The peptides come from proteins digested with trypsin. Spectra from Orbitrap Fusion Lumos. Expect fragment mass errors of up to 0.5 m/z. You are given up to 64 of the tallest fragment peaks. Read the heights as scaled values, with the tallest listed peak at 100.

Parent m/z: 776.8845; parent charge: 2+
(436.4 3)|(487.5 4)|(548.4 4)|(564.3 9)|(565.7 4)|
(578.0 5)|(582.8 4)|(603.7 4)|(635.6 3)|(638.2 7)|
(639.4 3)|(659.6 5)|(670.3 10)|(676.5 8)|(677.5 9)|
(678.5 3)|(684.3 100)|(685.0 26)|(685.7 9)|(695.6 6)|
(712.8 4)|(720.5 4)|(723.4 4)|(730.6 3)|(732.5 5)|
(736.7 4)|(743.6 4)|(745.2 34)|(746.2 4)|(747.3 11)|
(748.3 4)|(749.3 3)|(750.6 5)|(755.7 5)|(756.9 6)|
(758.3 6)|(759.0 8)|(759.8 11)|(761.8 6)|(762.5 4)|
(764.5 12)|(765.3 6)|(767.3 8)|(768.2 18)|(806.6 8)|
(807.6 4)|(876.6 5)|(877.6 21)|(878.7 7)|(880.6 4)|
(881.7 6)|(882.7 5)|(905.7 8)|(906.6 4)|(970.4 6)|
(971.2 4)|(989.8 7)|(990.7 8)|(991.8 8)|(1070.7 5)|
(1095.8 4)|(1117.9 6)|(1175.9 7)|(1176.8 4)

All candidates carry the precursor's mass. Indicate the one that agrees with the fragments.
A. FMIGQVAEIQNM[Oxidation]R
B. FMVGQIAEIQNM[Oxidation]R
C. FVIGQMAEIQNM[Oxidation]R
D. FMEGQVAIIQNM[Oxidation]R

Candidate B: FMVGQIAEIQNM[Oxidation]R. Matched b and y ion counts: 11 for A, 13 for B, 10 for C and 7 for D.

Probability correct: 99%
Interpreted peaks: 436.4 y_3 | 564.3 y_4 | 676.5 b_6 | 677.5 y_5 | 678.5 y_5 isotope | 730.6 b_7-NH3 | 768.2 precursor-H2O^2+ | 806.6 y_6 | 807.6 y_6 isotope | 876.6 b_8 | 877.6 y_7 | 878.7 y_7 isotope | 989.8 b_9 | 990.7 y_8 | 1117.9 b_10